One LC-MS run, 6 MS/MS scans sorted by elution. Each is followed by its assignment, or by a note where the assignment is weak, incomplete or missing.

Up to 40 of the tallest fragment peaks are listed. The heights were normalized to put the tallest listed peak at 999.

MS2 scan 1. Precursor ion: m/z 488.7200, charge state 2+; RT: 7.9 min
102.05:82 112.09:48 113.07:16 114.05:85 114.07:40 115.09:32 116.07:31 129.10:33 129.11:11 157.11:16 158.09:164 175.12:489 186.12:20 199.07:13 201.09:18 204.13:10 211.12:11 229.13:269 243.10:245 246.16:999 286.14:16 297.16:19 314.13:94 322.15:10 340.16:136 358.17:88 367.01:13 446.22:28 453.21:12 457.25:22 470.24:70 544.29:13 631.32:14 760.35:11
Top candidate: ESESSPGQR (high, 85%)
Labelled peaks: 102.05 a1; 112.09 R-NH3 immonium; 129.11 R immonium; 157.11 y1-H2O; 158.09 y1-NH3; 175.12 y1; 199.07 b2-H2O; 229.13 y4++; 457.25 y4; 544.29 y5; 631.32 y6; 760.35 y7

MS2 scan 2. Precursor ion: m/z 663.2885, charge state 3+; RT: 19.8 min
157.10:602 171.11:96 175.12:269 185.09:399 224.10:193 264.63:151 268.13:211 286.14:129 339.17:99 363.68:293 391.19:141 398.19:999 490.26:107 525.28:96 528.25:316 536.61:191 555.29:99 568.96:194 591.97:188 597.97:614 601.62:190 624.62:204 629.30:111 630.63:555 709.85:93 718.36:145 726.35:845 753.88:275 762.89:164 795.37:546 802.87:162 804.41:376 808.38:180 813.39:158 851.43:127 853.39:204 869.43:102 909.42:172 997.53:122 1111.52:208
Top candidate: SPTAS(+79.97)EKSVKS(+79.97)PTHSER (moderate, 80%); else SPTASEKS(+79.97)VKS(+79.97)PTHSER (very low, 10%); else SPT(+79.97)ASEKSVKS(+79.97)PTHSER (very low, 5%)
Labelled peaks for the first candidate: 157.10 a2; 175.12 y1; 185.09 b2; 264.63 y4++; 268.13 b3-H2O; 286.14 b3; 339.17 b4-H2O; 363.68 y6++; 391.19 y3; 398.19 y7-H3PO4++; 528.25 y4; 555.29 y10-H3PO4++; 629.30 y5; 630.63 prec-H3PO4+++; 726.35 y6; 795.37 y7-H3PO4; 802.87 y14-H3PO4++; 853.39 y15-H3PO4++; 869.43 b9-H3PO4; 997.53 b10-H3PO4

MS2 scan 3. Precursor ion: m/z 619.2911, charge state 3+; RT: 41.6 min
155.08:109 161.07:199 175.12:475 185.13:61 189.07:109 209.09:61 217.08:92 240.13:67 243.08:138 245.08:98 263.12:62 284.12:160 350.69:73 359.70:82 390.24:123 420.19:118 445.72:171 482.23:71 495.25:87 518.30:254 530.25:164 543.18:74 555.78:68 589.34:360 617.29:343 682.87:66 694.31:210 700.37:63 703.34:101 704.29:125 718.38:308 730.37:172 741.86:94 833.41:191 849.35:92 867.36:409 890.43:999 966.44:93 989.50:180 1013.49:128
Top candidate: no confident match

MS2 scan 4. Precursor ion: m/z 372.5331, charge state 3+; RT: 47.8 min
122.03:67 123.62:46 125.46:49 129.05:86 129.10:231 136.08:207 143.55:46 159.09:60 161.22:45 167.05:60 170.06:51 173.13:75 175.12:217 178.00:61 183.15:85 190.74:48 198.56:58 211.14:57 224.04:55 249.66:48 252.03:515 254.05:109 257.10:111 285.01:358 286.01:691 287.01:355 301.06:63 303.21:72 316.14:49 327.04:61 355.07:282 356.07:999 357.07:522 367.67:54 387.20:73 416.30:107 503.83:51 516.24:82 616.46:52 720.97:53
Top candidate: none found

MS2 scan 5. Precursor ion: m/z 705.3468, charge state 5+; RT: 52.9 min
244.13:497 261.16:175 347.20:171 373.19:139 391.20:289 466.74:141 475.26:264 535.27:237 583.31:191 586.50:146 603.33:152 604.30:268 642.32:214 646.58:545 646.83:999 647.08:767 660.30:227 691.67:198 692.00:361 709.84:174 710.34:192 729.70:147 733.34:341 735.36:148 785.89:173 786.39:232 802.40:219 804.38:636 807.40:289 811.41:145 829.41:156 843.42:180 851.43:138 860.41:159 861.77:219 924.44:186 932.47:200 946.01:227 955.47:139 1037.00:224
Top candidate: no reliable match

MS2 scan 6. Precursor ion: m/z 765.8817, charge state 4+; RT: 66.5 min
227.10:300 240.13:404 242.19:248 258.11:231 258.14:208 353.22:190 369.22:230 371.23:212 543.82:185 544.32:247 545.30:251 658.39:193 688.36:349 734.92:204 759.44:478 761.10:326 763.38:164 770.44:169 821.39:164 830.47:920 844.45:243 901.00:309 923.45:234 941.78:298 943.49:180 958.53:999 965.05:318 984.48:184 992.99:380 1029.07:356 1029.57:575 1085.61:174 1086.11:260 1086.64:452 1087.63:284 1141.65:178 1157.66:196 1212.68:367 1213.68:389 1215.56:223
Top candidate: not identified

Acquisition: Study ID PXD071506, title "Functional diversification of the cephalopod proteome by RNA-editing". Species listed for the study: Homo sapiens and Doryteuthis pealeii. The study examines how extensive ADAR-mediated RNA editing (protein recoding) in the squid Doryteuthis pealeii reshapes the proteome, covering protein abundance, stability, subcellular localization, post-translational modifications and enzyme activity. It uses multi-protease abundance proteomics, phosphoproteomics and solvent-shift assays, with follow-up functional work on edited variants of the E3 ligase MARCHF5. Cleavage enzyme: trypsin. Measured on Orbitrap Exploris 480 (HCD).